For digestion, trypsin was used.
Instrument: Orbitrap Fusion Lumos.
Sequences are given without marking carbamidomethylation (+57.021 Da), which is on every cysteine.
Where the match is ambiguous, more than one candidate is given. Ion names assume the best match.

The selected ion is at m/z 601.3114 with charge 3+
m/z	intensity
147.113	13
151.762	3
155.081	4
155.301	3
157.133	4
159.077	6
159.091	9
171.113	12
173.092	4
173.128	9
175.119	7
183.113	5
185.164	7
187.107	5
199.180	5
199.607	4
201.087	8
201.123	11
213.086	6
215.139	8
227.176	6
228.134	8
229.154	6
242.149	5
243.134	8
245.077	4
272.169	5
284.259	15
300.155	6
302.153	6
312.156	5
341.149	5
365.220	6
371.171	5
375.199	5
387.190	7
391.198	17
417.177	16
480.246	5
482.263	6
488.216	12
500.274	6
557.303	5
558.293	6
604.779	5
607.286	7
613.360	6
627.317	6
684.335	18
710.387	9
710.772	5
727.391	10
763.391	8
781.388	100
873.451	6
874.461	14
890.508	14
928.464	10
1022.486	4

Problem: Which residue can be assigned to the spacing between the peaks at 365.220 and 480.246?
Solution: Delta = 115.026; match: aspartate (D) (residue mass 115.027).

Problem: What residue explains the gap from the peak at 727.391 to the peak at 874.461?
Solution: The match is phenylalanine (F): gap 147.070, residue mass 147.068.

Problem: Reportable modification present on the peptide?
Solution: The answer is no.

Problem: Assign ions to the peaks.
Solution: y1 at 147.113; int(PG) at 155.081; b2 at 171.113; int(AE-CO) at 173.092; int(SI-CO) at 173.128; y3^2 at 183.113; int(IL-CO) at 199.180; int(AE) at 201.087; int(SI) at 201.123; int(IL) at 227.176; int(LN) at 228.134; b3 at 300.155; int(FPG) at 302.153; y3 at 365.220; b4 at 387.190; y7^2 at 391.198; int(PGFD) at 417.177; y4 at 480.246; b5-H2O at 482.263; int(PGFDA) at 488.216; b5 at 500.274; b6 at 613.360; y5 at 627.317; y6 at 684.335; b7 at 727.391; y7-H2O at 763.391; y7 at 781.388; b8 at 874.461; y8 at 928.464

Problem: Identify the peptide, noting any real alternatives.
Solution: VAESILNFFPGFDAFK, secure

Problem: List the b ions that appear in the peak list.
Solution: b2, b3, b4, b5, b6, b7 and b8.